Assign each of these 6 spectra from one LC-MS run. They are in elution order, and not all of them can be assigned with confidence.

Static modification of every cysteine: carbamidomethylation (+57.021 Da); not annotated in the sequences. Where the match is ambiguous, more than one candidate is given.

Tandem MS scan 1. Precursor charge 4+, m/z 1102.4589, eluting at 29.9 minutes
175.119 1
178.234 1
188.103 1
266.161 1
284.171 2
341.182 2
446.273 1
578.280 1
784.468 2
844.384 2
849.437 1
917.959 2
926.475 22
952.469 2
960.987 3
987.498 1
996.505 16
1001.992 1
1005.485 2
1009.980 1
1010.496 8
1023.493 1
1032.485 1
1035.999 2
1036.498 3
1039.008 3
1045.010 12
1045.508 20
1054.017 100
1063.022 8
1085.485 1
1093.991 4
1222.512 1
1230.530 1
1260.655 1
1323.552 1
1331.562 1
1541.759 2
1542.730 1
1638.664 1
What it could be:
1) QSGLYDGQTHQTVTNCAQDRES(+79.97)PDGSYTEEQSQESEHK [very low, 30%]
2) QS(+79.97)GLYDGQTHQTVTNCAQDRESPDGSYTEEQSQESEHK [very low, 5%]
Localization is not certain.
Annotation (first sequence): y7 = 844.384 | y2 = 284.171 | y11 = 1331.562 | y14 = 1638.664 | y10 = 1230.530 | y2-18 = 266.161 | a2 = 188.103

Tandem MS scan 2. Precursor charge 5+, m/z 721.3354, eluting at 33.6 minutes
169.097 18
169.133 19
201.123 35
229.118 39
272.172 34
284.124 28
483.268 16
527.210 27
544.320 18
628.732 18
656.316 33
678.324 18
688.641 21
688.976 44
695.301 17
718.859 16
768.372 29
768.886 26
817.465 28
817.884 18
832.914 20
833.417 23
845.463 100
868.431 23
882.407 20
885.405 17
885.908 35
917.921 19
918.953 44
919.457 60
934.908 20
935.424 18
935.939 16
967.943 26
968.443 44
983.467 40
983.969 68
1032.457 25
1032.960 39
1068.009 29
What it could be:
1) ASAPRPPPAPADGADPAPVEESEARPDGEGS(+79.97)PSKGR [low, 55%]
Annotation: b9 = 845.463 | y19-98^2 iso1 = 983.969 | y19^3 iso1 = 688.976 | y19-98^2 = 983.467 | y19^2 iso1 = 1032.960 | y17-98^2 iso1 = 885.908 | a9 = 817.465 | int. PAD = 284.124 | int. PADGAD = 527.210 | y19^2 = 1032.457 | y19^3 = 688.641 | y5 = 544.320 | y17-98^2 = 885.405 | b5 = 483.268

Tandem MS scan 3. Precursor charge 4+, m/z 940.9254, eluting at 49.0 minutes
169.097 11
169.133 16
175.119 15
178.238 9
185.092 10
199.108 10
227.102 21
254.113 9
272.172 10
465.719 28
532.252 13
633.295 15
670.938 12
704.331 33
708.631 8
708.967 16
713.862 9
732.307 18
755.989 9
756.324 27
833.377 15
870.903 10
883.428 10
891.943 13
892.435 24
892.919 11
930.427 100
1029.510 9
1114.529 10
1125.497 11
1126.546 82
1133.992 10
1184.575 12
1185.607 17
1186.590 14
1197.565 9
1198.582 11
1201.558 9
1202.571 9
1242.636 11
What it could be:
1) SPSSS(+79.97)PSSSAPEPQHSEHNLAAVAQAPVPEATGGAGDR [very low, 30%]
2) SPS(+79.97)SSPSSSAPEPQHSEHNLAAVAQAPVPEATGGAGDR [very low, 10%]
3) SPSSSPS(+79.97)SSAPEPQHSEHNLAAVAQAPVPEATGGAGDR [very low, 10%]
4) SPSSSPSSS(+79.97)APEPQHSEHNLAAVAQAPVPEATGGAGDR [very low, 10%]
Localization is not certain.
Annotation (first sequence): y10 = 930.427 | y12 = 1126.546 | y8 = 704.331 | y10^2 = 465.719 | int. PE = 227.102 | b21^3 = 732.307 | b20^3 iso1 = 708.967 | y1 = 175.119 | y7 = 633.295 | y9 = 833.377 | y6 = 532.252 | b19^3 = 670.938 | int. AP = 169.097 | b2 = 185.092 | int. PE-28 = 199.108 | y11 = 1029.510 | y13 = 1197.565 | b3-18 = 254.113 | b22^3 = 755.989 | b20^3 = 708.631

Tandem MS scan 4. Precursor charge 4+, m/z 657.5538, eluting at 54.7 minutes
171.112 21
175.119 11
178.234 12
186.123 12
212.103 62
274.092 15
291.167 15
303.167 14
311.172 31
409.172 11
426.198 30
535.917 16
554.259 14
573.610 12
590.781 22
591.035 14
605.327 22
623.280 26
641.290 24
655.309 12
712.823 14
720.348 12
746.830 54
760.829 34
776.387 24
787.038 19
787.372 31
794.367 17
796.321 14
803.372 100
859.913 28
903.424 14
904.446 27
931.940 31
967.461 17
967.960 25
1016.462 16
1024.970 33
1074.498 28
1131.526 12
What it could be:
1) AVPNVDAGSIIS(+79.97)DTERSDDGKESGK [low, 50%]
2) AVPNVDAGSIISDTERS(+79.97)DDGKESGK [very low, 30%]
3) AVPNVDAGSIISDT(+79.97)ERSDDGKESGK [very low, 20%]
Localization is not certain.
Annotation (first sequence): y15-98^2 = 803.372 | int. PN = 212.103 | y14-98^2 = 746.830 | y20-98^2 = 1024.970 | int. VPN = 311.172 | y18-98^2 = 931.940 | int. PNVD = 426.198 | y21-98^2 = 1074.498 | y16-98^2 = 859.913 | y19-98^2 iso1 = 967.960 | y6 = 605.327 | b2 = 171.112 | b9-17 = 794.367 | y19-98^2 = 967.461 | y19^2 = 1016.462 | y3 = 291.167 | y17-98^2 = 903.424 | int. PNVDAG = 554.259 | y6^2 = 303.167 | y7 = 720.348 | y22-98^2 = 1131.526 | y2-18 = 186.123

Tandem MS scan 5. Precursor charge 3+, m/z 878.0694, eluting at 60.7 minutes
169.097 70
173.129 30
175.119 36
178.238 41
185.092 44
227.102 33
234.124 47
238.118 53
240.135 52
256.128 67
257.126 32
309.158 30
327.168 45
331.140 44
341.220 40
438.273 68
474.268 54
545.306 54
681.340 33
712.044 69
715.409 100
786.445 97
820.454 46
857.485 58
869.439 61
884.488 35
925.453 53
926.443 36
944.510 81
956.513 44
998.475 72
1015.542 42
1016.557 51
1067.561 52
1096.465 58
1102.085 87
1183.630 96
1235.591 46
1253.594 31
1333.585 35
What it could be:
1) NFS(+79.97)VGRQSS(+79.97)APASPAASAAGLAGQAAK [low, 40%]
2) NFS(+79.97)VGRQS(+79.97)SAPASPAASAAGLAGQAAK [very low, 25%]
3) NFSVGRQS(+79.97)S(+79.97)APASPAASAAGLAGQAAK [very low, 15%]
4) NFS(+79.97)VGRQSSAPAS(+79.97)PAASAAGLAGQAAK [very low, 5%]
Localization is not certain.
Annotation (first sequence): y8 = 715.409 | y9 = 786.445 | y14 = 1183.630 | y11 = 944.510 | int. PAS = 256.128 | y10 = 857.485 | b10-98 = 1096.465 | y6 = 545.306 | y5 = 474.268 | int. PAS-18 = 238.118 | int. APA = 240.135 | a2 = 234.124 | int. APAS = 327.168 | b3-98 = 331.140 | y12 = 1015.542 | int. AGQ = 257.126

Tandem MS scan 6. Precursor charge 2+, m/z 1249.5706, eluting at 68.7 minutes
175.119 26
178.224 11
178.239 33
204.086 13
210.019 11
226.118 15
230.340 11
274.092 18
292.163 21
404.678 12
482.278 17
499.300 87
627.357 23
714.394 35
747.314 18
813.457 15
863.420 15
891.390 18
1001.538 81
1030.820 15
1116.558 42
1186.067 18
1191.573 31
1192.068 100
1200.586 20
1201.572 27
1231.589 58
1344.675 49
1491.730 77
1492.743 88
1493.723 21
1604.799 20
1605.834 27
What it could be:
1) KYS(+79.97)SCSTIFLDDSTVSQPNLR [very low, 30%]
2) KYSSCS(+79.97)TIFLDDSTVSQPNLR [very low, 30%]
3) KYSS(+79.97)CSTIFLDDSTVSQPNLR [very low, 25%]
4) KYSSCST(+79.97)IFLDDSTVSQPNLR [very low, 10%]
Localization is not certain.
Annotation (first sequence): y13 iso1 = 1492.743 | y4 = 499.300 | y9 = 1001.538 | y13 = 1491.730 | y11 = 1231.589 | y12 = 1344.675 | y10 = 1116.558 | y6 = 714.394 | y1 = 175.119 | y5 = 627.357 | b2 = 292.163 | precursor-98^2 = 1200.586 | y4-17 = 482.278 | int. QP = 226.118 | y7 = 813.457

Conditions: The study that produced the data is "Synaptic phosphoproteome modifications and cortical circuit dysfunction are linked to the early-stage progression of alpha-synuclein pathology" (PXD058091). Organism(s): Mus musculus. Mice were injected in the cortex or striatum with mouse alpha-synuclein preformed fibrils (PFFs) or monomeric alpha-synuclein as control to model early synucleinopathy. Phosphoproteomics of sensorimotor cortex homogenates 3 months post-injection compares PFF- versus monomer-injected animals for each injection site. The sample: strain: C57; material: sensorimotor cortex homogenate; treatment: alpha-synuclein preformed fibrils; time: 3 months post-injection; extract: phosphopeptide enrichment (PolyMAC). Proteolysis was carried out with trypsin. Data were collected with HCD fragmentation on Orbitrap Fusion Lumos.